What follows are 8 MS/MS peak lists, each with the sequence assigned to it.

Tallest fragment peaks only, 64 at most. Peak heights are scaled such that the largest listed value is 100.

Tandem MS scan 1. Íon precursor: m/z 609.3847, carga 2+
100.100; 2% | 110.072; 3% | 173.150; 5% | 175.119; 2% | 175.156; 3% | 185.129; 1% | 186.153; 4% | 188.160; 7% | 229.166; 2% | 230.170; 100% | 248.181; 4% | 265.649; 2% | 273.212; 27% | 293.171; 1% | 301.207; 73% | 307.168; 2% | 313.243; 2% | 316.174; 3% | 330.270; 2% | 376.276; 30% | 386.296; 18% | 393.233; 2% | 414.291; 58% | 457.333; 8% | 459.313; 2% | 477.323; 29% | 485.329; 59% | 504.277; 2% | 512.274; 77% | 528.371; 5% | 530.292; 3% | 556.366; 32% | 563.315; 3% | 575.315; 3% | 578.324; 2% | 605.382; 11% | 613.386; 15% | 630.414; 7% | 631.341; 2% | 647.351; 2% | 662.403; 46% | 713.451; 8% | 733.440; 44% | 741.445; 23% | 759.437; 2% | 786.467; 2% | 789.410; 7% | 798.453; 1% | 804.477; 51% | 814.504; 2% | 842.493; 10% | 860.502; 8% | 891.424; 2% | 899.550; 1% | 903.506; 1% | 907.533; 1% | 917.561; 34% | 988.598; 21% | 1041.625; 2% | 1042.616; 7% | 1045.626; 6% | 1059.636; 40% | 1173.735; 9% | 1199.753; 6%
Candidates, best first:
1. [+229.1629]-ALAAGQTK[+229.1629] (firm, 99%)
Calculated mass: 1216.7545 Da | Peptide ends: one end was not made by the enzyme
Labelled peaks: 185.129: internal-LA; 230.170: intact tag; 273.212: a1; 301.207: b1; 376.276: y1; 386.296: a2; 414.291: b2; 457.333: a3; 459.313: y2-H2O; 477.323: y2; 485.329: b3; 528.371: a4; 556.366: b4; 605.382: y3; 613.386: b5; 662.403: y4; 713.451: a6; 733.440: y5; 741.445: b6; 786.467: y6-H2O; 804.477: y6; 814.504: a7; 842.493: b7; 899.550: y7-H2O; 917.561: y7

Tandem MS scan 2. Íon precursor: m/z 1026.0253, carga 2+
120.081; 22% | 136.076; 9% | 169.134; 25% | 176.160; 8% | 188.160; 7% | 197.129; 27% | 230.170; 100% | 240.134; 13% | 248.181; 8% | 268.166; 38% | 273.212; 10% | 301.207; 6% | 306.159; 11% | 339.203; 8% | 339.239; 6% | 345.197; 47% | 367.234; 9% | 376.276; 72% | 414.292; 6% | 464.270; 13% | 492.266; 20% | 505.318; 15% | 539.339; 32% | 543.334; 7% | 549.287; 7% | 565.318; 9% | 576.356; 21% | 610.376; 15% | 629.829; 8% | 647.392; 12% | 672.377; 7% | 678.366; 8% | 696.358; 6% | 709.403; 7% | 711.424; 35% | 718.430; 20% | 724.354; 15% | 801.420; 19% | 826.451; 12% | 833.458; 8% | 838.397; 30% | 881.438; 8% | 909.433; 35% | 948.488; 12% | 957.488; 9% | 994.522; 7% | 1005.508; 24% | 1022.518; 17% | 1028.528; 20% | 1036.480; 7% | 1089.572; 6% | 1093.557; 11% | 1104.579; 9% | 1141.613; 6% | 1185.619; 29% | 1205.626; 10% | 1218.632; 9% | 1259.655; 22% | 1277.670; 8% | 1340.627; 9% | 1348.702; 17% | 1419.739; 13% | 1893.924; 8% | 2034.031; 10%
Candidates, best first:
1. [+229.1629]-DFTMNAIAMDTAYK[+229.1629] via the M+1 peak (firm, 99%)
Calculated mass: 2049.0317 Da | From protein: CCA-adding enzyme (cca, Q99U32)
Labelled peaks: 120.081: imm(F); 136.076: imm(Y); 230.170: intact tag; 345.197: b1; 376.276: y1; 464.270: a2; 492.266: b2; 539.339: y2; 565.318: a3; 610.376: y3; 696.358: a4; 711.424: y4; 724.354: b4; 826.451: y5; 838.397: b5; 881.438: a6; 909.433: b6; 957.488: y6; 994.522: a7; 1022.518: b7; 1028.528: y7; 1093.557: b8; 1141.613: y8

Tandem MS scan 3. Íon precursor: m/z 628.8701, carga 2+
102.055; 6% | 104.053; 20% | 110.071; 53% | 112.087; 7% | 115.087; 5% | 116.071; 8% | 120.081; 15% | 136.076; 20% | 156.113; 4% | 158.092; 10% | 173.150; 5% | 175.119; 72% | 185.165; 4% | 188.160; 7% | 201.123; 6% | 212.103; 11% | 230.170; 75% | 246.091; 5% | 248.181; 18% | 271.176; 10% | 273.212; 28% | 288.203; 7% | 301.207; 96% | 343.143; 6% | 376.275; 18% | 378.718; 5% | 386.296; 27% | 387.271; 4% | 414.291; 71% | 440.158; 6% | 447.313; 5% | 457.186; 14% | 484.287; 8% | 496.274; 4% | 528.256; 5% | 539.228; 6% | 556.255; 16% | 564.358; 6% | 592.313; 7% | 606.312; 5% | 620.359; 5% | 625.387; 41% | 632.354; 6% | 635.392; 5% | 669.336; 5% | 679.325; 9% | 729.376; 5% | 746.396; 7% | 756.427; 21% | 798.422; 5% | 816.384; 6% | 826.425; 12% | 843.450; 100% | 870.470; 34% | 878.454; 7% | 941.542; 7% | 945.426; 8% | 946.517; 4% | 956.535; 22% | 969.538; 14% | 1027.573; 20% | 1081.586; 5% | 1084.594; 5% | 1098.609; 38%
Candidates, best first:
1. [+229.1629]-AIPNMNVIR (firm, 99%)
Calculated mass: 1255.7274 Da | From protein: Transketolase (tkt, P66962)
Labelled peaks: 104.053: imm(M); 112.087: imm(R-NH3); 158.092: y1-NH3; 175.119: y1; 212.103: internal-PN; 230.170: intact tag; 246.091: internal-NM; 271.176: y2-NH3; 273.212: a1; 288.203: y2; 301.207: b1; 343.143: internal-PNM; 386.296: a2; 387.271: y3; 414.291: b2; 457.186: internal-PNMN; 484.287: y4-NH3; 556.255: internal-PNMNV; 620.359: prec-NH3^2; 625.387: b4; 632.354: y5; 669.336: internal-PNMNVI; 729.376: y6-NH3; 746.396: y6; 756.427: b5; 826.425: y7-NH3; 843.450: y7; 870.470: b6; 941.542: a7; 956.535: y8; 969.538: b7

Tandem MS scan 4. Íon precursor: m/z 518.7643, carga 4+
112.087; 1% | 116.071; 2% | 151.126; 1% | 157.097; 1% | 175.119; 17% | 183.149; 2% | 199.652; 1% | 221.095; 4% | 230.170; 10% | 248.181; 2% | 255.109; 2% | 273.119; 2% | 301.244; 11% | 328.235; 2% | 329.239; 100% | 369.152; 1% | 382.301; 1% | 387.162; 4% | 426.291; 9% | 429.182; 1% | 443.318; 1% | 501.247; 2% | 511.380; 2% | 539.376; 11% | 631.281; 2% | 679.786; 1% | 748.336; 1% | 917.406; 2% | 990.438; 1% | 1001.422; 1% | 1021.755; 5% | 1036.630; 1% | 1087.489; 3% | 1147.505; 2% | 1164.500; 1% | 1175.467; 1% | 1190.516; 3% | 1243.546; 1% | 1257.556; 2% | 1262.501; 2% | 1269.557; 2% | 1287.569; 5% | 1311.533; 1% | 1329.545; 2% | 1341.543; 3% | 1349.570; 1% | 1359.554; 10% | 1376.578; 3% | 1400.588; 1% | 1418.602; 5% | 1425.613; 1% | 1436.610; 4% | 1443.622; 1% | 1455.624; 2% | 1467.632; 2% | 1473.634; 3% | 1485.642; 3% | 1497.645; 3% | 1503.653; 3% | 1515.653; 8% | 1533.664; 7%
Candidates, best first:
1. [+229.1629]-VPIPSGQYVYSLPNDR plus a calcium ion in place of two protons (+37.947 Da), site not determined (good, 90%)
From protein: Arginine repressor (argR, P63579)
Labelled peaks: 112.087: imm(R-NH3); 175.119: y1; 230.170: intact tag; 255.109: internal-SGQ-H2O; 273.119: internal-SGQ; 301.244: a1; 329.239: b1; 426.291: b2; 511.380: a3; 539.376: b3; 1164.500: y9; 1349.570: y11; 1418.602: y12-H2O; 1436.610: y12; 1515.653: y13-H2O; 1533.664: y13

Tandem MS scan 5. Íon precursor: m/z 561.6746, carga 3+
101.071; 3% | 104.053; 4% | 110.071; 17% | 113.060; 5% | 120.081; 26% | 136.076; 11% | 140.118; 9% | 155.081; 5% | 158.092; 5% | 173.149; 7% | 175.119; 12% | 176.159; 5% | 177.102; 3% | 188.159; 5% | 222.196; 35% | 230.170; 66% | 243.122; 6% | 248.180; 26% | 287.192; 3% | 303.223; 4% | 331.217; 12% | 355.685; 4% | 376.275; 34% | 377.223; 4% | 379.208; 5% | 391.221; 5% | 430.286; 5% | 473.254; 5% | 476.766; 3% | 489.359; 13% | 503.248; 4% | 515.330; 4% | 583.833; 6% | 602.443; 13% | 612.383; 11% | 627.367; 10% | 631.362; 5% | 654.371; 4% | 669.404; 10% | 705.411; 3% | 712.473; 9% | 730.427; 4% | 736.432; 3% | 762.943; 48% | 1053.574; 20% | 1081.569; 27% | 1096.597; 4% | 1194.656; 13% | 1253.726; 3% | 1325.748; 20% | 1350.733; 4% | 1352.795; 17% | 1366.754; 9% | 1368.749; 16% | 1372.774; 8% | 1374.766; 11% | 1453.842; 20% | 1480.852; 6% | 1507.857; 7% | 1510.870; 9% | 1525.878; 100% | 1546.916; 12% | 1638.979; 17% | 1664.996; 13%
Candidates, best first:
1. [+229.1629]-TVGSGVVTEIIK[+229.1629], carrying a sodium ion in place of a proton (+21.982 Da) at an undetermined site (good, 90%)
From protein: Elongation factor Tu (tuf, P64028)
Labelled peaks: 230.170: intact tag; 303.223: a1; 331.217: b1; 376.275: y1; 430.286: b2; 489.359: y2; 602.443: y3; 627.367: y10^2; 631.362: b5; 730.427: b6; 1053.574: a9; 1081.569: b9; 1194.656: b10; 1253.726: y10; 1352.795: y11

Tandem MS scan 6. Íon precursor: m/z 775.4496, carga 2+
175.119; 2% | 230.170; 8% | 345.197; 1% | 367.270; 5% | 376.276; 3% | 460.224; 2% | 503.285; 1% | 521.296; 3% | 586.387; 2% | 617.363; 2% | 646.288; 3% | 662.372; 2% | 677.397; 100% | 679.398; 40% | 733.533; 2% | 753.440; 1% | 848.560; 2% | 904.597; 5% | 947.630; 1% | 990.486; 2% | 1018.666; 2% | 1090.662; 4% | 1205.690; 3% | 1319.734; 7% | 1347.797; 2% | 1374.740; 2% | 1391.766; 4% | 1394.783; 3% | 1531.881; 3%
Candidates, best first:
1. TTNNTAVDK[+229.1629]K[+229.1629] (good, 90%)
Calculated mass: 1548.8877 Da
Labelled peaks: 230.170: intact tag; 376.276: y1; 733.533: y2; 848.560: y3; 947.630: y4; 1018.666: y5; 1347.797: y8

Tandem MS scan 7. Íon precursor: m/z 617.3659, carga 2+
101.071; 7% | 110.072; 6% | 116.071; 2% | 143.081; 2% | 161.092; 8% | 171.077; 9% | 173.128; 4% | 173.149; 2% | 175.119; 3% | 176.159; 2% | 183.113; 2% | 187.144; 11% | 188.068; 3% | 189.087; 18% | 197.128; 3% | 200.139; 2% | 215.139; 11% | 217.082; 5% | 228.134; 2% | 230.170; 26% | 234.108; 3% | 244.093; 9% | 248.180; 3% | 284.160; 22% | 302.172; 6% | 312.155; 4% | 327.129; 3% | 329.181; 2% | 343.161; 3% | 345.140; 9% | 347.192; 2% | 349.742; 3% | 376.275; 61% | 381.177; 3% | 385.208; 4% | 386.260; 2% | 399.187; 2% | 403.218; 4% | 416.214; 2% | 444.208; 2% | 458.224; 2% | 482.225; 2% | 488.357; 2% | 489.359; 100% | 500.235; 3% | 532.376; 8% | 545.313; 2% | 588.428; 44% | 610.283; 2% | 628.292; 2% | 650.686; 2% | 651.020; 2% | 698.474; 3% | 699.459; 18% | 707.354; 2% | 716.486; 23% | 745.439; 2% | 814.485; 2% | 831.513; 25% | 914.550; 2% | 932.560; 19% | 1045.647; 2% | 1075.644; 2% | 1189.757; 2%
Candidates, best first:
1. TSLTDQVLK[+229.1629] (firm, 99%)
Calculated mass: 1232.7179 Da
Labelled peaks: 101.071: imm(Q); 161.092: a2; 171.077: b2-H2O; 187.144: internal-LT-CO; 189.087: b2; 197.128: internal-LT-H2O; 200.139: internal-QV-CO; 215.139: internal-LT; 217.082: internal-TD; 228.134: internal-QV; 230.170: intact tag; 244.093: internal-DQ; 284.160: b3-H2O; 302.172: b3; 327.129: internal-TDQ-H2O; 343.161: internal-DQV; 345.140: internal-TDQ; 376.275: y1; 385.208: b4-H2O; 403.218: b4; 444.208: internal-TDQV; 458.224: internal-LTDQ; 489.359: y2; 500.235: b5-H2O; 588.428: y3; 628.292: b6-H2O; 698.474: y4-H2O; 699.459: y4-NH3; 716.486: y4; 814.485: y5-NH3; 831.513: y5; 914.550: y6-H2O; 932.560: y6; 1045.647: y7

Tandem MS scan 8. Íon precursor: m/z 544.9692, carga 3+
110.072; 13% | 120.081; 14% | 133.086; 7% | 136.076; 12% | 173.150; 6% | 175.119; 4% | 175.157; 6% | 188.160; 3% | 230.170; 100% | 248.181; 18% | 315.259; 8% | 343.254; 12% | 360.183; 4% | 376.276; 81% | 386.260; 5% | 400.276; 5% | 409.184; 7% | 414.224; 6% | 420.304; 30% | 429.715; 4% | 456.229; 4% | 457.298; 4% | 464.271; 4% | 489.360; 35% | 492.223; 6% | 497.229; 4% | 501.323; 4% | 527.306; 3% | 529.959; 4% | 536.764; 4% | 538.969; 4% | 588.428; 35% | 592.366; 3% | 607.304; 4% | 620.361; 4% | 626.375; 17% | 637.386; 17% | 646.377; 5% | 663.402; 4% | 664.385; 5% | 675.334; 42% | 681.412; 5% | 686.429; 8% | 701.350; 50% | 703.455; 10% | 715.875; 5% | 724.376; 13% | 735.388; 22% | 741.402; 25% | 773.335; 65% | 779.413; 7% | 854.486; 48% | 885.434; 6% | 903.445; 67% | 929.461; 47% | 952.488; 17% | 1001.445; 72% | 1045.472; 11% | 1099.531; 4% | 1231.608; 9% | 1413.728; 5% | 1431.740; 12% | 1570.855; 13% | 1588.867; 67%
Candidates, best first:
1. [+229.1629]-LTGYDIDVIK[+229.1629] with a calcium ion in place of two protons (+37.947 Da); the site is not settled (good, 85%)
2. [+229.1629]-LGTYDIDVIK[+229.1629] with a calcium ion in place of two protons (+37.947 Da) (unlocalised) (speculative, 5%)
The peaks leave doubt about the order of one residue pair.
Labelled peaks under the best match: 136.076: imm(Y); 230.170: intact tag; 315.259: a1; 343.254: b1; 376.276: y1; 489.360: y2; 501.323: b3; 538.969: prec-H2O^3; 588.428: y3; 646.377: b4-H2O; 664.385: b4; 724.376: y4-NH3; 741.402: y4; 779.413: b5; 854.486: y5; 952.488: y6-NH3; 1045.472: b7

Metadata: Source species: Staphylococcus aureus. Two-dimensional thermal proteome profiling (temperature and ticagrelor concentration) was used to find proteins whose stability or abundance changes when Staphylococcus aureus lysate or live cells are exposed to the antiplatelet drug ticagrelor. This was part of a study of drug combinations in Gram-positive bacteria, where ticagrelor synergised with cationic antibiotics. Digestion of the proteins employed trypsin. What were the spectra measured on? Q Exactive.